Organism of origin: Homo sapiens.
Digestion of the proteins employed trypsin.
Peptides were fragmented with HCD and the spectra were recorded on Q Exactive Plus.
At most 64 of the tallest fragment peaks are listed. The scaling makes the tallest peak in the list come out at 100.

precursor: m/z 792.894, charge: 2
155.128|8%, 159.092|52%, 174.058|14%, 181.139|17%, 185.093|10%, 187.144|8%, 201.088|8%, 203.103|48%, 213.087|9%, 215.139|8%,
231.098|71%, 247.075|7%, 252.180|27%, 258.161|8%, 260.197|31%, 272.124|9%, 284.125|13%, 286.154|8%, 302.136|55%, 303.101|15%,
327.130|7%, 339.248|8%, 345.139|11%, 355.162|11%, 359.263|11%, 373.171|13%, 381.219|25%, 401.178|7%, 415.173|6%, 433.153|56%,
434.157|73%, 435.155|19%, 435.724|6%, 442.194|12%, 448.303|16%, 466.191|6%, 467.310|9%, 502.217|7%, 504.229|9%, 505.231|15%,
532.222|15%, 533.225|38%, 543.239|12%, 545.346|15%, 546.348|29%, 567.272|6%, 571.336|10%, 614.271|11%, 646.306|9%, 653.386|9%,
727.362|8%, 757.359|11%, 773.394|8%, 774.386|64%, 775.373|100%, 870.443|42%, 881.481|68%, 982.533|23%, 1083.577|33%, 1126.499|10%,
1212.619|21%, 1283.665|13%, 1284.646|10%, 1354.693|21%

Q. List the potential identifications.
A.
#1 TEAAETTPMWQALK(+8.01) | very high

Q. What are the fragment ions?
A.
155.13 y1
159.09 immonium W
203.10 a2
213.09 b2-H2O
231.10 b2
272.12 internal-EAA
284.13 b3-H2O
302.14 b3
339.25 y3
355.16 b4-H2O
373.17 b4
467.31 y4
502.22 b5
543.24 internal-PMWQ
653.39 y5
727.36 internal-PMWQAL
881.48 y7
982.53 y8
1083.58 y9
1212.62 y10
1283.67 y11
1354.69 y12

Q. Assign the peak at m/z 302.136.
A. m/z 302.136: b3, the first 3 residues (TEA), charge 1+.

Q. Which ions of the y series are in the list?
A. y1, y3, y4, y5, y7, y8, y9, y10, y11 and y12.

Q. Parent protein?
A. Adenosine 3'-phospho 5'-phosphosulfate transporter 1 (SLC35B2, Q8TB61), residues 98 to 111.